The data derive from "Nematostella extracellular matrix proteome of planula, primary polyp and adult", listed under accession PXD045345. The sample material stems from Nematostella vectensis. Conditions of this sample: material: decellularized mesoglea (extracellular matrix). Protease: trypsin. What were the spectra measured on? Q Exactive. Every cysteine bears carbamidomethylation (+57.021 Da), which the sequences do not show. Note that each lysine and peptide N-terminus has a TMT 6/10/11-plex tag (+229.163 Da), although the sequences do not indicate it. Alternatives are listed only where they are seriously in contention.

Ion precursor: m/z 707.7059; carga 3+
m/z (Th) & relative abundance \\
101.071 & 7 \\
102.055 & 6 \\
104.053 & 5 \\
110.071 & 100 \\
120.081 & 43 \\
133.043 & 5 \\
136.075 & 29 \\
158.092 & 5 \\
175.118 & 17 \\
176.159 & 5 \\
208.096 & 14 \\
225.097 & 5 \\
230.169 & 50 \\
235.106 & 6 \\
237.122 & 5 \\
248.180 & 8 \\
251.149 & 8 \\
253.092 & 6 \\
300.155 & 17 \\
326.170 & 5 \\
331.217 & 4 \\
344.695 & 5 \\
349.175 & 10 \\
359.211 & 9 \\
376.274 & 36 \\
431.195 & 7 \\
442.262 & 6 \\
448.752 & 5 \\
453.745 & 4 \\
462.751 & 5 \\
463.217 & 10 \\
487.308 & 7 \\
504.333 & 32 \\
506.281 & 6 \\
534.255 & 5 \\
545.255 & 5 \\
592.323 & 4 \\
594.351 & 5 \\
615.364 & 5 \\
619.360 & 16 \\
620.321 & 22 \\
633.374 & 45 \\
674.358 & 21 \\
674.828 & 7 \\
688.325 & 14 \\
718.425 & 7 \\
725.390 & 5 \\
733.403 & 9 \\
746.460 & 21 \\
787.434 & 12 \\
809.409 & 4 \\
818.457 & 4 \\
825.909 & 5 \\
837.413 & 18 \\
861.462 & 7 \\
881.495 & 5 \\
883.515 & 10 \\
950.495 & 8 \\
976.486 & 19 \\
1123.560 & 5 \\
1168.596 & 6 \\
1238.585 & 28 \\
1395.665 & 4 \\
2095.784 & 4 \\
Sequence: EFNLQDFDHLEQK
Confidence: 99%
Monoisotopic mass: 2120.0944 Da; Intensity explained: 62%; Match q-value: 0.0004; Source protein: Uncharacterized protein (NEMVEDRAFT_v1g81245, A7RHG5); Residues: 32-44; Protein's organism: Nematostella vectensis; Order taken from the database: none
Ion assignments: {"y1": 376.274, "y2": 504.333, "y3": 633.374, "y4": 746.460, "y5": 883.515, "y5^2": 442.262, "b1": 359.211, "b2": 506.281, "b3": 620.321, "b4": 733.403, "b5": 861.462, "b6": 976.486, "b7": 1123.560, "b8": 1238.585, "b9^2": 688.325, "y2-NH3": 487.308, "y3-H2O": 615.364, "a1": 331.217, "a3": 592.323, "DH-CO internal": 225.097, "HL internal": 251.149, "DH internal": 253.092, "imm(Q)": 101.071, "imm(E)": 102.055, "imm(H)": 110.071, "imm(F)": 120.081, "intact tag": 230.169}